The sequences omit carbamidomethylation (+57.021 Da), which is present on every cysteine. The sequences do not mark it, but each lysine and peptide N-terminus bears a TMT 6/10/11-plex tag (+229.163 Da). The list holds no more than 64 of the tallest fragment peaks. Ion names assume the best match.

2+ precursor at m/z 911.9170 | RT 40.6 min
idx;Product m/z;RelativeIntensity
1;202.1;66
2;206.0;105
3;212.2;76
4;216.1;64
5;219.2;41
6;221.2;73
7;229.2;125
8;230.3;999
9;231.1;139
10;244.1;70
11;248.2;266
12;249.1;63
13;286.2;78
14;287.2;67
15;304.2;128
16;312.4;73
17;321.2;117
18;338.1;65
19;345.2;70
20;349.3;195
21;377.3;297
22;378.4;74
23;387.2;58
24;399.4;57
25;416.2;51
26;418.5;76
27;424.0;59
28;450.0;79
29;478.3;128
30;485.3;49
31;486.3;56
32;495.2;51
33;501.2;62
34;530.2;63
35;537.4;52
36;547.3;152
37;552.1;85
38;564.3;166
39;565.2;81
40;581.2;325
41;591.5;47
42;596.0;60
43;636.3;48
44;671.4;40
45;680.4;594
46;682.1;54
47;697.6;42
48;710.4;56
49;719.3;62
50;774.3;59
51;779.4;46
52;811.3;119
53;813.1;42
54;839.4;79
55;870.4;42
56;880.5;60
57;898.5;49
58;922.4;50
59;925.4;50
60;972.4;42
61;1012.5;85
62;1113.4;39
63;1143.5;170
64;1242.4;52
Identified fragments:
| m/z | ion |
|---|---|
| 338.1 | y2 |
| 581.2 | y4 |
| 710.4 | y5 |
| 925.4 | y7 |
| 1143.5 | y9 |
| 377.3 | b1 |
| 478.3 | b2 |
| 680.4 | b4 |
| 898.5 | b6 |
| 1113.4 | b8 |
| 1242.4 | b9 |
| 321.2 | y2-NH3 |
| 564.3 | y4-NH3 |
| 547.3 | b3-H2O |
| 880.5 | b6-H2O |
| 349.3 | a1 |
| 537.4 | a3 |
| 870.4 | a6 |
| 811.3 | b5 or y6 |
| 1012.5 | y8 or b7 |
| 378.4 | b1 isotope |
| 565.2 | y4-NH3 isotope |
Likeliest peptide: FTSDMSNTEWGYR
Match confidence: 0.99
Modified residues: only the fixed ones; Formula: C77[13C]4H116N19[15N]O26S; Monoisotopic mass: 1821.8195 Da; Mass error: -0.0 ppm; Matched intensity: 43%; Bonds covered: 7 of 12; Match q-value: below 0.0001; Protein: Zinc finger ZZ-type and EF-hand domain-containing protein 1 (Zzef1, Q5SSH7); Observed mass: 1821.819 Da; Order not shown by the fragments: S3-D4, M5-S6, N7-T8, W10-G11, Y12-R13

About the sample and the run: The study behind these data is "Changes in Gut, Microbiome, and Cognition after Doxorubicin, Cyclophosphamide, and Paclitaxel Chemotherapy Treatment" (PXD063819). The sample was sourced from Mus musculus. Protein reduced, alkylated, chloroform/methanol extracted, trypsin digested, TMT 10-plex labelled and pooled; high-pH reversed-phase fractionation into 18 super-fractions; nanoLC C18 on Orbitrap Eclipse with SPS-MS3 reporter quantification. Digestion of the proteins employed trypsin. Mass spectrometer used: Orbitrap Eclipse. Fragment masses are of low resolution, good to about 0.5 m/z.